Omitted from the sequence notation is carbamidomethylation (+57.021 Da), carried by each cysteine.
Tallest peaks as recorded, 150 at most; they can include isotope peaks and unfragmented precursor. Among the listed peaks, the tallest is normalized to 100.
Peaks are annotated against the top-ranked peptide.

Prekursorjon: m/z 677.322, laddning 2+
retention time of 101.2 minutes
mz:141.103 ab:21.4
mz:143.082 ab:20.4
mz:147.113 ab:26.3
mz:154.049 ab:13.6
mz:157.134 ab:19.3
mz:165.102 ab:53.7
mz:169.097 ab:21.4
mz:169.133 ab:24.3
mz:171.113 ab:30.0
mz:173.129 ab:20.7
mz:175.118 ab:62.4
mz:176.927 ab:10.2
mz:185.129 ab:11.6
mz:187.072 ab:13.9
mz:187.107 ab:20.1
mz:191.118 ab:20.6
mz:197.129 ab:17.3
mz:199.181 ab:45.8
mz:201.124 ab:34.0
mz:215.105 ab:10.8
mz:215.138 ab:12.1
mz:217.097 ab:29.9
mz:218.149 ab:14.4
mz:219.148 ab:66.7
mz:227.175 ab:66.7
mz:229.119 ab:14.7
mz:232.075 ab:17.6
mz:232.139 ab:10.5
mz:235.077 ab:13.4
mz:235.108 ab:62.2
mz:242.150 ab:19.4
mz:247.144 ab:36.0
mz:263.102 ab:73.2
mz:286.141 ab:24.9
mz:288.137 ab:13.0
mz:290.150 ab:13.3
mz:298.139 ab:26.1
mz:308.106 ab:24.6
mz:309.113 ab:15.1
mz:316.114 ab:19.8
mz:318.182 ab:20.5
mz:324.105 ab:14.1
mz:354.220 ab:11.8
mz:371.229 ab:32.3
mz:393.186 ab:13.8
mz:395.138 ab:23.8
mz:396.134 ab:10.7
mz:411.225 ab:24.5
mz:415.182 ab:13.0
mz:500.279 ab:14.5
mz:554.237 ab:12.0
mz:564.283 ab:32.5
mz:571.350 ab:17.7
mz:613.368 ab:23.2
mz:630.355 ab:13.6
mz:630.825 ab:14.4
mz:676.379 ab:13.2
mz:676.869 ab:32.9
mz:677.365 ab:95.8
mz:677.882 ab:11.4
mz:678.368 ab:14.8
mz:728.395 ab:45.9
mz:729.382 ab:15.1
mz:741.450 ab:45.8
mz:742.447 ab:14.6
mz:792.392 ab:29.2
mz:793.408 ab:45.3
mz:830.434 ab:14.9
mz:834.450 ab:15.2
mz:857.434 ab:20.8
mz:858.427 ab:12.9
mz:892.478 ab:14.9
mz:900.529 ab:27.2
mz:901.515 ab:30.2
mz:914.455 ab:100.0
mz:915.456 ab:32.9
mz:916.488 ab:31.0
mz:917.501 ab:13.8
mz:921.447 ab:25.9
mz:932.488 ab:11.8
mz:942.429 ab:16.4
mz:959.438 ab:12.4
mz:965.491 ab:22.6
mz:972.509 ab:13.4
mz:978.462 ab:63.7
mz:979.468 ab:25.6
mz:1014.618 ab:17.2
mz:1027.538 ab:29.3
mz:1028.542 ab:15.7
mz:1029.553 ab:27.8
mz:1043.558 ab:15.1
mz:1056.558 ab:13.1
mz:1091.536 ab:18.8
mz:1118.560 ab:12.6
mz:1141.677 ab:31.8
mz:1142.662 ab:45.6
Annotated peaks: 914.455 y8-CH4SO+, 263.102 b2+, 978.462 y8+, 175.118 y1+, 235.108 a2+, 728.395 y6-CH4SO+, 915.456 y8-CH4SO+ isotope, 564.283 y4+, 1027.538 y9-CH4SO+, 792.392 y6+, 921.447 y7+, 979.468 y8+ isotope, 613.368 y5-CH4SO+, 857.434 y7-CH4SO+, 1091.536 y9+, 1028.542 y9-CH4SO+ isotope, 500.279 y4-CH4SO+
Best match: FDLGEDIEM[Oxidation]LR
Confidence: confident, 99%
Could also be: none
Chemical formula: C58H92N14O21S
Calculated mass: 1352.6282 Da
Intensity explained: 27%
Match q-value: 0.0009
Precursor neutral mass: 1352.629 Da
Order taken from the database: F1-D2, D6-I7, E8-L10

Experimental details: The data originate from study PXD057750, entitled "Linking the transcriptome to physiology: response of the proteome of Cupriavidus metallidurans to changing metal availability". The sample under study is from Cupriavidus metallidurans CH34. Sample conditions: medium: Tris-buffered mineral salt medium with sodium gluconate. Protease used: trypsin. Acquisition: HCD on Orbitrap Exploris 480.